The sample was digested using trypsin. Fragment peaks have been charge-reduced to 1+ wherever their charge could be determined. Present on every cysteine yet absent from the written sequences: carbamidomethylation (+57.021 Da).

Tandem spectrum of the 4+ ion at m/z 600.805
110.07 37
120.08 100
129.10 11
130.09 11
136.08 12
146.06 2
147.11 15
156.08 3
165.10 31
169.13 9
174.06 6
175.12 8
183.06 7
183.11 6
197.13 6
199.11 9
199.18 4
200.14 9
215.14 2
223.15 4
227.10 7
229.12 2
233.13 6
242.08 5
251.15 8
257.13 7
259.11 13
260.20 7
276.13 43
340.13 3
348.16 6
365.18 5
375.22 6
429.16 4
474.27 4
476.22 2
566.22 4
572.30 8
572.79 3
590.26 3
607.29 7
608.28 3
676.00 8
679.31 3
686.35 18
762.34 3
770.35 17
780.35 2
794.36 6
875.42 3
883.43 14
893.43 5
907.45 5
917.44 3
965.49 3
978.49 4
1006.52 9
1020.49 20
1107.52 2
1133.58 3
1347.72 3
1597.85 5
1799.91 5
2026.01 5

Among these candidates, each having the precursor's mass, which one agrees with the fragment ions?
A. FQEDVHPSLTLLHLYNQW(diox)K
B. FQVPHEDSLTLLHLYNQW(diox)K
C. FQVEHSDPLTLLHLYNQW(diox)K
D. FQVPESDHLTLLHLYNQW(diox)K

D; FQVPESDHLTLLHLYNQW(diox)K.

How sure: probable
Matched peaks: 110.07: immonium H | 120.08: immonium F | 129.10: y1-H2O+ | 130.09: y1-NH3+ | 136.08: immonium Y | 147.11: y1+ | 169.13: int VP-CO | 197.13: int VP | 199.11: int PE-CO | 215.14: int LT | 223.15: int HL-CO | 227.10: int PE | 251.15: int HL | 259.11: b2-NH3+ | 276.13: b2+ | 340.13: int SDH | 348.16: y2-NH3+ | 365.18: y2+ | 429.16: int PESD | 476.22: y3-NH3+ | 566.22: int PESDH | 590.26: y4-NH3+ | 607.29: y4+ | 676.00: y16+++ | 679.31: int PESDHL | 770.35: y5+ | 883.43: y6+ | 1020.49: y7+ | 1133.58: y8+ | 1347.72: y10+ | 1597.85: y12+ | 1799.91: y14+ | 2026.01: y16+